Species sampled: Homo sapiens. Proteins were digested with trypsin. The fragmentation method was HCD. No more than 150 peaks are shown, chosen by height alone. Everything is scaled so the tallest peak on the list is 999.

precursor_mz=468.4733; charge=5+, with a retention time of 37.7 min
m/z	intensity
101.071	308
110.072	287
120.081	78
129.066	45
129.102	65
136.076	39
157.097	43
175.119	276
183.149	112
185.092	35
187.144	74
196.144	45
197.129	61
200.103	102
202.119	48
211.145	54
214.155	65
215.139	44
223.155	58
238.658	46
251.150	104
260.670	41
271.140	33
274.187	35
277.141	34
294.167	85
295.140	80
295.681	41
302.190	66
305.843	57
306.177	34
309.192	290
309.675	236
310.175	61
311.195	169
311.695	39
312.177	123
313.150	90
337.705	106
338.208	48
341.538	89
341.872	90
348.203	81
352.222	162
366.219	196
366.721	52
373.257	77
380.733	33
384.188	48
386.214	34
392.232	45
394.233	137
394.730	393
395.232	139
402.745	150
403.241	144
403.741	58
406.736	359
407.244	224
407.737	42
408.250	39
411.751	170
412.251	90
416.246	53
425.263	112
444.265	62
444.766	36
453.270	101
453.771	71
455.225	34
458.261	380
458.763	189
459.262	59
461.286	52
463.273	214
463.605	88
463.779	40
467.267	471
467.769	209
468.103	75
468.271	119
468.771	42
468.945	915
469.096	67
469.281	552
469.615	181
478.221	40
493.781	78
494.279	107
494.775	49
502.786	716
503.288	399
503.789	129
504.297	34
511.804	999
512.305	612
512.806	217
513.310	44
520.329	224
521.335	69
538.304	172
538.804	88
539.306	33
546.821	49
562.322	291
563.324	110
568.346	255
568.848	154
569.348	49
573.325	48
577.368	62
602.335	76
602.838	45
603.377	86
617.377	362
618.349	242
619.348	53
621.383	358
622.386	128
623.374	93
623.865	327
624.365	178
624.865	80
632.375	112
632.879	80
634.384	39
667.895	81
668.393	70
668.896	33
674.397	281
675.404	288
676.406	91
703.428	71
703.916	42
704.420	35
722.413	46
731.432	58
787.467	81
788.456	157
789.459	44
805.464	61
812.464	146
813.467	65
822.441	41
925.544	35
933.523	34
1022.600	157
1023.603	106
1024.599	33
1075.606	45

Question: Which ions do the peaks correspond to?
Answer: 175.12 is y1, 312.18 is y2, 425.26 is y3, 562.32 is y4, 675.40 is y5, 812.46 is y6, 406.74 is y6^2, 925.54 is y7, 463.27 is y7^2, 1022.60 is y8, 511.80 is y8^2, 341.54 is y8^3, 568.35 is y9^2, 632.38 is y10^2, 667.90 is y11^2, 573.33 is y15^3, 260.67 is b4^2, 621.38 is b5, 311.20 is b5^2, 805.46 is b7, 403.24 is b7^2, 933.52 is b8, 502.79 is b9^2, 1075.61 is b10, 538.30 is b10^2, 602.34 is b11^2, 294.17 is y2-18, 623.87 is y10-17^2, 603.38 is b5-18, 302.19 is b5-18^2, 394.23 is b7-18^2, 458.26 is b8-18^2, 493.78 is b9-18^2, 157.10 is internal-PS-28, 183.15 is internal-LP-28, 185.09 is internal-PS, 187.14 is internal-LT-28, 197.13 is internal-LT-18, 200.10 is internal-QA, 211.15 is internal-LP, 215.14 is internal-LT, 223.16 is internal-LH-28, 251.15 is internal-LH, 271.14 is internal-QAA, 295.14 is internal-PSQ-18, 313.15 is internal-PSQ, 348.20 is internal-PLH, 384.19 is internal-PSQA, 455.23 is internal-PSQAA, 461.29 is internal-LPLH, 101.07 is imm Q, 110.07 is imm H, 311.70 is b5^2 13C, 341.87 is y8^3 13C, 403.74 is b7^2 13C, 458.76 is b8-18^2 13C, 459.26 is b8-18^2 13C2, 463.78 is y7^2 13C, 503.29 is b9^2 13C, 503.79 is b9^2 13C2, 512.31 is y8^2 13C, 512.81 is y8^2 13C2, 513.31 is y8^2 13C3, 538.80 is b10^2 13C, 539.31 is b10^2 13C2, 563.32 is y4 13C, 568.85 is y9^2 13C, 569.35 is y9^2 13C2, 602.84 is b11^2 13C, 622.39 is b5 13C, 624.37 is y10-17^2 13C, 624.87 is y10-17^2 13C2, 632.88 is y10^2 13C, 668.39 is y11^2 13C, 668.90 is y11^2 13C2, 676.41 is y5 13C, 813.47 is y6 13C, 1023.60 is y8 13C, 1024.60 is y8 13C2

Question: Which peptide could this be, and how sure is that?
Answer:
#1 RLHLTPSQAAQLPLHLHLHR (very strong)

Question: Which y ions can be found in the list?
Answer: y1, y2, y3, y4, y5, y6, y7, y8, y9, y10, y11 and y15.